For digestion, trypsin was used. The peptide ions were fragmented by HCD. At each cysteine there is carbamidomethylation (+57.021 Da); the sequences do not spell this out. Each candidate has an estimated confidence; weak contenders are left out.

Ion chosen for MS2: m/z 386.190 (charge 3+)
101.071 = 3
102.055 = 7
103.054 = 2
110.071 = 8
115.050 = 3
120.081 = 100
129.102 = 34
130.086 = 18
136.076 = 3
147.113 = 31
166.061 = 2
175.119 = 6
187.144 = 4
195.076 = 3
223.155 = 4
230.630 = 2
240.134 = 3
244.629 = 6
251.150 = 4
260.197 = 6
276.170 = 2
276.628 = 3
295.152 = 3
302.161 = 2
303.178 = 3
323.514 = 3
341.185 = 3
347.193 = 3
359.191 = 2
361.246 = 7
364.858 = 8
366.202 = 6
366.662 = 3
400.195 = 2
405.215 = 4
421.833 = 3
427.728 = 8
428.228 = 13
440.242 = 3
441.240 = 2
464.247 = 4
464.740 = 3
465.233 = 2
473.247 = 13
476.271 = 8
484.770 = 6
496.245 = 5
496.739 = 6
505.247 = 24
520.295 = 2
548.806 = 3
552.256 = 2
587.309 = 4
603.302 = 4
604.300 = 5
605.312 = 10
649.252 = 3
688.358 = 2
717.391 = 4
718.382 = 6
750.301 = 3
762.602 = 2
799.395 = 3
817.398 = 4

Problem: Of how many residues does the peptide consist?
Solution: A total of 9 residues.

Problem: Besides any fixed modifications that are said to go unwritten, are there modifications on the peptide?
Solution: Yes, it has oxidation on M4.

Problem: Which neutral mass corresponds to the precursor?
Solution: Taking the proton mass 1.00728 off the m/z and then multiplying by 3 gives 1155.548 Da.

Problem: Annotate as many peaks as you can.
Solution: [(147.113, "y1+"), (260.197, "y2+"), (361.246, "y3+"), (476.271, "y4+"), (605.312, "y5+"), (505.247, "y8++"), (276.170, "b2+"), (405.215, "b3+"), (276.628, "b4++"), (129.102, "y1-H2O+"), (130.086, "y1-NH3+"), (587.309, "y5-H2O+"), (817.398, "y7-CH4SO+"), (473.247, "y8-CH4SO++"), (496.245, "y8-H2O++"), (496.739, "y8-NH3++"), (364.858, "p-CH4SO+++"), (102.055, "immonium E"), (120.081, "immonium F")]

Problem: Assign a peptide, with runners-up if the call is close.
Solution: FKEM(ox)EDTIK
Match confidence: secure

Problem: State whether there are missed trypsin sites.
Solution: Count: 1. Location: after K2.

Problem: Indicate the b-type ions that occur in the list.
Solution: b2, b3 and b4.

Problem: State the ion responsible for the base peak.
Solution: m/z 120.081 is labelled immonium F, which refers to the immonium ion of phenylalanine.